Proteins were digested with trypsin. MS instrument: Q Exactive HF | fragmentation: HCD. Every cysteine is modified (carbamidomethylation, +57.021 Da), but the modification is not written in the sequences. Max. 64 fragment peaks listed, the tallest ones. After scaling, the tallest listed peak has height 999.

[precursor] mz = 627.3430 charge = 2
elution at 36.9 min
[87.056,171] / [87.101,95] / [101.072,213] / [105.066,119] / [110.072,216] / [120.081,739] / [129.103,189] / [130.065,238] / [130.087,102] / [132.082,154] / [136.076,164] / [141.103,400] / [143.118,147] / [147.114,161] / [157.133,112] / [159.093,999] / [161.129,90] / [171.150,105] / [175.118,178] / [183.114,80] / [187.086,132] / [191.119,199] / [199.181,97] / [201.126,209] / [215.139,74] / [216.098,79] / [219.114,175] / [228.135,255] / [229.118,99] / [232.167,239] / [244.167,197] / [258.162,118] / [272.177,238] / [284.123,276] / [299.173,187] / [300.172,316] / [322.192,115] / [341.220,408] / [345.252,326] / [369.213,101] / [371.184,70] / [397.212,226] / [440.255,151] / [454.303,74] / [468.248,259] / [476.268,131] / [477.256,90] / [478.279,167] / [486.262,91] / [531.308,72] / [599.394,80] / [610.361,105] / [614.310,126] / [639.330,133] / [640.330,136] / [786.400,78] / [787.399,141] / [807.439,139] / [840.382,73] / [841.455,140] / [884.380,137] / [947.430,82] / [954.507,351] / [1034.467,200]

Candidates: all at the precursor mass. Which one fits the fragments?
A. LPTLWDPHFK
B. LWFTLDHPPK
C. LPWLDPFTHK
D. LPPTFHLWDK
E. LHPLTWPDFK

B - LWFTLDHPPK. b and y ions matched: 1 for A, 7 for B, 1 for C, 1 for D and 1 for E.

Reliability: near certain, 99%
Ion assignments:
| m/z | ion |
|---|---|
| 110.072 | imm H |
| 120.081 | imm F |
| 129.103 | y1-18 |
| 130.087 | y1-17 |
| 147.114 | y1 |
| 159.093 | imm W |
| 244.167 | y2 |
| 272.177 | a2 |
| 300.172 | b2 |
| 341.220 | y3 |
| 478.279 | y4 |
| 807.439 | y7 |
| 954.507 | y8 |